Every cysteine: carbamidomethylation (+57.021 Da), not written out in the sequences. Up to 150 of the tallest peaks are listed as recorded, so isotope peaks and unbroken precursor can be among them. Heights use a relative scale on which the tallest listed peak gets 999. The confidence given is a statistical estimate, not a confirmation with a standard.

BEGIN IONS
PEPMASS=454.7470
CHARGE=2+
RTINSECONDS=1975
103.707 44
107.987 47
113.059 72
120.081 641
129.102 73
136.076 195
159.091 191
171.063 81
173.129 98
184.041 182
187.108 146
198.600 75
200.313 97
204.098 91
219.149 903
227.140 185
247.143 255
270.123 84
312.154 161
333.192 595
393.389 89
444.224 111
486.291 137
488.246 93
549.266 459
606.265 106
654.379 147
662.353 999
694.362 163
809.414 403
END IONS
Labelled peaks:
Imm-F	120.081
y1-H2O	129.102
Imm-W	159.091
a2	219.149
b2	247.143
y2	333.192
y3-H2O	444.224
y4	549.266
y5	662.353
y6	809.414
Sequence: VFLSEWK
ID confidence: fairly confident, 95%
PTMs: none; Chemical formula: C45H65N9O11; Calculated mass: 907.4804 Da; Mass error: -1.0 ppm; Explained intensity: 67%; Cleavages seen: 4 of 6; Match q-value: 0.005; Protein: Protein O-mannose kinase (POMK, Q9H5K3); Residues: 95-101; Observed mass: 907.479 Da; Order not shown by the fragments: S4-E5, W6-K7

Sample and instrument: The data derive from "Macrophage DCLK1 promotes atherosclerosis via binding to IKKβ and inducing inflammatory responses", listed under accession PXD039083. Organism(s): Homo sapiens. The sample: strain: HEK293T; material: cell lysate immunoprecipitate; genotype: Flag-DCLK1 overexpression; extract: co-immunoprecipitation. Digestion enzyme: trypsin. Precursors were fragmented using HCD; instrument: Q Exactive Plus.